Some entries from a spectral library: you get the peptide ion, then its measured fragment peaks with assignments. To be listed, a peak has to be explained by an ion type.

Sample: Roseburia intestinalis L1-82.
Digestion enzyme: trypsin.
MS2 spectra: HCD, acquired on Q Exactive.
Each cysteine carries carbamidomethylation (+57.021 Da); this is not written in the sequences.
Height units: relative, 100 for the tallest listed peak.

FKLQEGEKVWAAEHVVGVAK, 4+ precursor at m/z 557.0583
159.0915	49% (imm(W))
200.1392	18% (y2-H2O)
201.1232	19% (y2-NH3)
218.1497	78% (y2)
230.1283	15% (internal WA-CO)
237.1341	15% (internal HV)
242.1497	46% (internal LQ)
256.1652	27% (internal VVG)
258.1234	22% (internal WA)
276.1705	67% (b2)
286.1544	15% (internal VW)
355.2205	45% (y7²⁺)
371.2438	17% (b3-H2O)
374.2395	60% (y4)
389.2546	30% (b3)
410.7364	14% (y8-H2O²⁺)
455.2618	26% (y9²⁺)
473.3079	100% (y5)
490.7795	33% (y10²⁺)
572.3765	57% (y6)
583.8193	40% (y11²⁺)
650.6854	25% (y18³⁺)
693.3829	15% (y19³⁺)
709.4350	36% (y7)
758.8911	18% (b13²⁺)
827.4199	21% (b14²⁺)
832.4241	15% (b7)
838.4738	15% (y8)
854.9553	17% (y16²⁺)
909.5151	38% (y9)
980.5552	31% (y10)
1166.6338	22% (y11)
Match confidence: confident

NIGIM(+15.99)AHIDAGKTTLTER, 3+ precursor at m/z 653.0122
175.1188	15% (y1)
186.1236	7% (internal GK)
200.1391	100% (a2)
215.1390	7% (internal TL)
228.1341	21% (b2)
285.1558	8% (b3)
318.1482	7% (internal GIM(+15.99))
518.2933	7% (y4)
619.3432	10% (y5)
671.3541	10% (y12²⁺)
706.8783	7% (y13²⁺)
720.3881	19% (y6)
780.3948	9% (y14²⁺)
833.4491	29% (y16-CH4SO²⁺)
865.4478	27% (y16²⁺)
865.9502	35% (y16²⁺ 13C)
905.5022	6% (y8)
976.5442	12% (y9)
1091.5712	23% (y10)
1204.6534	11% (y11)
Match confidence: confident

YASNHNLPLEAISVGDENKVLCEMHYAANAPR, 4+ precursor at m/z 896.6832
272.1714	19% (y2)
340.1862	43% (internal PLE)
411.2231	36% (internal PLEA)
449.2142	21% (b8²⁺)
450.2274	25% (y8²⁺)
457.2518	16% (y4)
528.2888	31% (y5)
570.2774	65% (b10²⁺)
573.2408	16% (b5)
599.3256	62% (y6)
605.7958	55% (b11²⁺)
687.2821	24% (b6)
692.3152	16% (y18³⁺)
696.8482	14% (b13-H2O²⁺)
754.3517	18% (y20³⁺)
762.3884	83% (y7)
783.3394	17% (b7-NH3)
800.3675	100% (b7)
830.4070	16% (y14²⁺)
887.4282	15% (y15²⁺)
899.4471	44% (y8)
951.9481	16% (y16²⁺)
1009.4637	15% (y17²⁺)
1010.5037	24% (b9)
1030.4836	23% (y9)
1037.9747	95% (y18²⁺)
1087.5098	39% (y19²⁺)
1122.5203	20% (b10-NH3)
1131.0255	99% (y20²⁺)
1139.5474	29% (b10)
1187.5656	15% (y21²⁺)
1188.0656	26% (y21²⁺ 13C)
1210.5836	66% (b11)
1319.5620	34% (y11)
1323.6722	20% (b12)
1432.6444	61% (y12)
1531.7140	22% (y13)
Match confidence: confident

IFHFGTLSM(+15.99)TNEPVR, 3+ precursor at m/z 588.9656
175.1188	59% (y1)
233.1646	20% (a2)
272.1601	21% (internal GTL)
274.1872	17% (y2)
354.2126	19% (y3-NH3)
371.2399	100% (y3)
398.2181	45% (b3)
482.2721	16% (y4-H2O)
500.2825	46% (y4)
614.3251	66% (y5)
685.3436	22% (b6-H2O)
703.3563	27% (b6)
715.3724	79% (y6)
798.4229	17% (b7-H2O)
885.4539	27% (b8-H2O)
Match confidence: confident

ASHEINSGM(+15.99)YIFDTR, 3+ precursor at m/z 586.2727
131.0816	7% (a2)
136.0757	42% (imm(Y))
158.0922	5% (y1-NH3)
159.0765	4% (b2)
175.1188	12% (y1)
228.1342	3% (internal IN)
259.1398	6% (y2-NH3)
267.1087	5% (internal HE)
276.1665	100% (y2)
296.1353	6% (b3)
389.6785	5% (b8-H2O²⁺)
390.1710	3% (b8-NH3²⁺)
391.1935	9% (y3)
398.6835	4% (b8²⁺)
425.1780	13% (b4)
472.2010	4% (b9²⁺)
538.2623	54% (b5)
651.3458	24% (y5)
652.3039	6% (b6)
778.3491	5% (b8-H2O)
779.3374	4% (b8-NH3)
796.3586	15% (b8)
814.4084	25% (y6)
943.3926	13% (b9)
1106.4620	3% (b10)
Match confidence: confident